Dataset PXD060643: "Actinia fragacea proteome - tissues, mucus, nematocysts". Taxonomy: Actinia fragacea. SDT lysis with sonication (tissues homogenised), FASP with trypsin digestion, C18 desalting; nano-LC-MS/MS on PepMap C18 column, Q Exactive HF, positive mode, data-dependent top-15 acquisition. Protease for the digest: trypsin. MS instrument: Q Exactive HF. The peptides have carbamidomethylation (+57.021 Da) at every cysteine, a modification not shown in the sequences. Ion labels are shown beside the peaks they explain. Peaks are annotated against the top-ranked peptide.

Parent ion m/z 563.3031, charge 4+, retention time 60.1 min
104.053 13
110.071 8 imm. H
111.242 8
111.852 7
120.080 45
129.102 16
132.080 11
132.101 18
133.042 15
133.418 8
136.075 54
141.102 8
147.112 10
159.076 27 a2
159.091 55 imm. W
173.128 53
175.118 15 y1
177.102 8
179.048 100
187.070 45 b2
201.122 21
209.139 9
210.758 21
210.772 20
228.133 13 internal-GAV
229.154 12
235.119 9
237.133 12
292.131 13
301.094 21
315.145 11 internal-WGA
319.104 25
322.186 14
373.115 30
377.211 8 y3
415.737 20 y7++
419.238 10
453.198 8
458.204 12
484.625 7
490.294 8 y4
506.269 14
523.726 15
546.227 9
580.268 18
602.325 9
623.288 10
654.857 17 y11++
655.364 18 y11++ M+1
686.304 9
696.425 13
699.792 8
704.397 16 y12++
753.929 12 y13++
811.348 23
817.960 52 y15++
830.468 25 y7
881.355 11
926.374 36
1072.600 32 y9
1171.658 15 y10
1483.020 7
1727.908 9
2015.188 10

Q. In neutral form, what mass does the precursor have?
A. 2249.183 Da, where the mass equals 4 times (m/z − 1.00728).

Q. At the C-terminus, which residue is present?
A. Arginine, written R.

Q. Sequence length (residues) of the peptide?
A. A total of 21 residues.

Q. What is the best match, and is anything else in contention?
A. DAVSGWGAVVHVIEPDKITTR - 0.99